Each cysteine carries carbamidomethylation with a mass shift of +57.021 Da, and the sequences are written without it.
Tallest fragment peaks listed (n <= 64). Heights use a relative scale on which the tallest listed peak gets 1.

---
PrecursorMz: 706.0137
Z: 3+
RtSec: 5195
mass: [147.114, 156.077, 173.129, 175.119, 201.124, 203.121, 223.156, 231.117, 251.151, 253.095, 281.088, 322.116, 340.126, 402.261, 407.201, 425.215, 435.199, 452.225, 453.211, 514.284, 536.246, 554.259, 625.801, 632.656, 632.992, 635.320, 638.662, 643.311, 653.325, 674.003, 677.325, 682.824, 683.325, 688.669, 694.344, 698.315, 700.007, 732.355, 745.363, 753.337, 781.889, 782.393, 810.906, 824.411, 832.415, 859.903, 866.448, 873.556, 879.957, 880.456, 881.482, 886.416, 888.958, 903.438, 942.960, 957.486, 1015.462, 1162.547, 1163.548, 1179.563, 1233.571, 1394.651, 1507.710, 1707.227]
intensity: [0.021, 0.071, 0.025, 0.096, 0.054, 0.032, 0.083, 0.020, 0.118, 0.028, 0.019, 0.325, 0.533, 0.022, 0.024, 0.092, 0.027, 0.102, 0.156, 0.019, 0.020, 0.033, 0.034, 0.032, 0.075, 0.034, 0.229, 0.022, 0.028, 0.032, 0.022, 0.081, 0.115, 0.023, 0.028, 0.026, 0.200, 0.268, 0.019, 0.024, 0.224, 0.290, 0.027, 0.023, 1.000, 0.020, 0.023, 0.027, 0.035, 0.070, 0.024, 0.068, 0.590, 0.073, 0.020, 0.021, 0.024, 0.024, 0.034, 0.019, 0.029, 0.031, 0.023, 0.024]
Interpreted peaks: 173.129: TV-CO internal, 175.119: y1, 201.124: TV internal, 223.156: HL-CO internal, 251.151: HL internal, 253.095: DH internal, 322.116: b3-H2O, 340.126: b3, 402.261: y3, 425.215: b8-NH3++, 435.199: b4-H2O, 452.225: y7++, 453.211: b4, 536.246: b5-H2O, 554.259: b5, 625.801: y10++, 635.320: b6-H2O, 638.662: y16+++, 643.311: y5-NH3, 653.325: b6, 682.824: y11++, 683.325: y11++ M+1, 700.007: parent-H2O+++, 732.355: y12++, 781.889: y13++, 782.393: y13++ M+1, 832.415: y14++, 866.448: b8, 879.957: y15-H2O++, 880.456: y15-H2O++ M+1, 886.416: y7-NH3, 888.958: y15++, 903.438: y7, 957.486: y16++, 1015.462: y8-NH3, 1179.563: y9, 1233.571: y10-NH3
Call: SDHLTVVNAFEGWEEARR
ID confidence: 99%
Chemical formula: C92H138N28O30
Monoisotopic mass: 2115.0134 Da
Matched intensity: 87%
Protein: ATP-dependent DNA/RNA helicase DHX36 (DHX36, Q9H2U1)
Observed mass: 2115.019 Da

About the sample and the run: The biological material was derived from Homo sapiens. The sample: treatment: SP1 motif DNA; method: label-free; reduction/alkylation: TCEP and MMTS. The protease used was trypsin. How were the ions fragmented? By HCD.